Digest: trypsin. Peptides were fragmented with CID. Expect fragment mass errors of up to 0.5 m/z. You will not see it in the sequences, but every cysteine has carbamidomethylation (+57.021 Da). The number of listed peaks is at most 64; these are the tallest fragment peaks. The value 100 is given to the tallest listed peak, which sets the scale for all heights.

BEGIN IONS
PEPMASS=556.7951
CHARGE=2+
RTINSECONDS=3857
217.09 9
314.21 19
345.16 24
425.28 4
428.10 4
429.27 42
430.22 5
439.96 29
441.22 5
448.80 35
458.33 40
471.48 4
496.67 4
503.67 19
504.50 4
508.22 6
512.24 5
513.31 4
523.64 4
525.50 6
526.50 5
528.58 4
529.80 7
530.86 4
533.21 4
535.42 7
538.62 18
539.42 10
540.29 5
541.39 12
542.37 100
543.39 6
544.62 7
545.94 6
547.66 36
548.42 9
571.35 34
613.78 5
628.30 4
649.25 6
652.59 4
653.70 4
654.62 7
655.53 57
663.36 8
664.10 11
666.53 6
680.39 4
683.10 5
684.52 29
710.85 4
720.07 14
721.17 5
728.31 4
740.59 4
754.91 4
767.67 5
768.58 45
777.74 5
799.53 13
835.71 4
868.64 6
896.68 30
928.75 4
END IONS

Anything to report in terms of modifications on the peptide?
Yes, it bears a heavy SILAC label on R9.

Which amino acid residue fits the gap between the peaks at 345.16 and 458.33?
The gap equals 113.17 and corresponds to leucine or isoleucine (L/I), which has a residue mass of 113.08.

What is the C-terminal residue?
Arginine (R)

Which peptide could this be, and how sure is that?
* SEQLILDER[Label:13C(6)15N(4)] - almost certain, 99%

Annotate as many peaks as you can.
mz,ion
314.21,y2
429.27,y3
542.37,y4
655.53,y5
768.58,y6
896.68,y7
448.80,y7++
217.09,b2
345.16,b3
458.33,b4
571.35,b5
684.52,b6
799.53,b7
439.96,y7-H2O++
441.22,b4-NH3
666.53,b6-H2O
547.66,p-H2O++
430.22,y3 13C

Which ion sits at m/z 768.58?
m/z 768.58 = y6; the last 6 residues (LILDER), charge 1+.

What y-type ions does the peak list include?
y2, y3, y4, y5, y6 and y7.

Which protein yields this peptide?
Small heat shock protein Hsp20 (NWMN_2287, A0A0H3KET3), residues 84 to 92.